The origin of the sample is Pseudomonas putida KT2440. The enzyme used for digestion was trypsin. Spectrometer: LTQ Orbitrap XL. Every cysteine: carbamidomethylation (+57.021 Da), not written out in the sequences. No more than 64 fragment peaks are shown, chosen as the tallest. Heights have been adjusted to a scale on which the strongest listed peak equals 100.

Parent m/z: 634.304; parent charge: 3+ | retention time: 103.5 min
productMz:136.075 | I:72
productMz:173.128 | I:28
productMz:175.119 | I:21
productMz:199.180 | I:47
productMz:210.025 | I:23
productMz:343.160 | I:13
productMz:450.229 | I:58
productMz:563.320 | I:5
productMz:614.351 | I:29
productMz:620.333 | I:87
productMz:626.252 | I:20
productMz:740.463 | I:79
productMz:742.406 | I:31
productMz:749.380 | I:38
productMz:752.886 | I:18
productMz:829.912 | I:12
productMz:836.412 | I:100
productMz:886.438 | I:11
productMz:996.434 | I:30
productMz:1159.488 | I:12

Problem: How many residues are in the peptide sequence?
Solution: Peptide length = 17 residues.

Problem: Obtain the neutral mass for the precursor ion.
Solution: Subtract 1.00728 from the m/z and multiply the result by 3: 1899.890 Da.

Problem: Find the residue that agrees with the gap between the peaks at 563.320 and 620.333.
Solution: Delta = 57.013; match: glycine (G) (residue mass 57.021).

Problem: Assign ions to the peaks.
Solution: y1 (175.119), y4 (450.229), y5 (563.320), y6 (620.333), y7 (749.380), y8 (836.412), y9 (996.434), y10 (1159.488), b6 (614.351), b7 (742.406), a2 (173.128), imm Y (136.075)

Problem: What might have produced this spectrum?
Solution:
- SLKDAVQYCSEGISTSR, probability 0.99

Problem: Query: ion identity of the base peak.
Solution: The peak at m/z 836.412 is assigned to y8, which represents the last 8 residues (SEGISTSR), charge 1+.